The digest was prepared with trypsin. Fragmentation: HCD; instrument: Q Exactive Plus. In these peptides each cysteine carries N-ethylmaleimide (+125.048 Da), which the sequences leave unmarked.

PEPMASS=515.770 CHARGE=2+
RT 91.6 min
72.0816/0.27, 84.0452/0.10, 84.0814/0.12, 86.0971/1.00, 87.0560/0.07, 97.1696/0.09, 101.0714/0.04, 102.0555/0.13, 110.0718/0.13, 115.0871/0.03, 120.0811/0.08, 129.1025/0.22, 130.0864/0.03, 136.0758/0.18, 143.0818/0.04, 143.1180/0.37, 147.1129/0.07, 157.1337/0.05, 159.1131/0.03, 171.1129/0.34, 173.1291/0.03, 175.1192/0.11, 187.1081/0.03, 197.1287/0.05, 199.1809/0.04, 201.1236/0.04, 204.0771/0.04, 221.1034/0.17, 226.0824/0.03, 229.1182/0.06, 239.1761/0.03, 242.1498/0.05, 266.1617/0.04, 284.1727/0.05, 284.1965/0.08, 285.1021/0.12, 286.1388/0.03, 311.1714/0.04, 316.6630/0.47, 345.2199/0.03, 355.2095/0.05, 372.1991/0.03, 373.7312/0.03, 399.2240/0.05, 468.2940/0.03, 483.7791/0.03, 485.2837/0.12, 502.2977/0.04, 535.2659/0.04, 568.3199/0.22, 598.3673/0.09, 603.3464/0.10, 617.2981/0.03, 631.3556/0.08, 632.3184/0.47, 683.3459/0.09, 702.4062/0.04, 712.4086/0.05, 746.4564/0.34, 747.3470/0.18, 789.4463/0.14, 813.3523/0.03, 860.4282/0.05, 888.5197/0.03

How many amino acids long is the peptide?
10 amino acid residues.

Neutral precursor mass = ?
The m/z less the proton mass (1.00728), all multiplied by 2, is 1029.525 Da.

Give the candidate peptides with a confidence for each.
GLLDPAAM(+15.99)AR
Assignment confidence: high, 99%

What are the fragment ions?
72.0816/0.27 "?", 84.0452/0.10 "?", 84.0814/0.12 "?", 86.0971/1.00 "immonium L/I", 87.0560/0.07 "?", 97.1696/0.09 "?", 101.0714/0.04 "?", 102.0555/0.13 "?", 110.0718/0.13 "?", 115.0871/0.03 "AA-CO internal", 120.0811/0.08 "?", 129.1025/0.22 "?", 130.0864/0.03 "?", 136.0758/0.18 "?", 143.0818/0.04 "AA internal", 143.1180/0.37 "a2", 147.1129/0.07 "?", 157.1337/0.05 "?", 159.1131/0.03 "?", 171.1129/0.34 "b2", 173.1291/0.03 "?", 175.1192/0.11 "y1", 187.1081/0.03 "?", 197.1287/0.05 "?", 199.1809/0.04 "?", 201.1236/0.04 "LD-CO internal", 204.0771/0.04 "?", 221.1034/0.17 "?", 226.0824/0.03 "?", 229.1182/0.06 "LD internal", 239.1761/0.03 "?", 242.1498/0.05 "?", 266.1617/0.04 "?", 284.1727/0.05 "?", 284.1965/0.08 "b3", 285.1021/0.12 "?", 286.1388/0.03 "?", 311.1714/0.04 "?", 316.6630/0.47 "y6^2", 345.2199/0.03 "?", 355.2095/0.05 "?", 372.1991/0.03 "?", 373.7312/0.03 "?", 399.2240/0.05 "b4", 468.2940/0.03 "?", 483.7791/0.03 "?", 485.2837/0.12 "?", 502.2977/0.04 "?", 535.2659/0.04 "y5", 568.3199/0.22 "y6-CH4SO", 598.3673/0.09 "?", 603.3464/0.10 "?", 617.2981/0.03 "?", 631.3556/0.08 "?", 632.3184/0.47 "y6", 683.3459/0.09 "y7-CH4SO", 702.4062/0.04 "?", 712.4086/0.05 "?", 746.4564/0.34 "?", 747.3470/0.18 "y7", 789.4463/0.14 "?", 813.3523/0.03 "?", 860.4282/0.05 "y8", 888.5197/0.03 "?"
Apparently also in the isolation window: RQSILNEAYLAHK [z=3] - y1 147.1129, y2 284.1727, y3 355.2095, b3 372.1991, y4 468.2940, b4 485.2837, b5 598.3673, y5 631.3556, b6 712.4086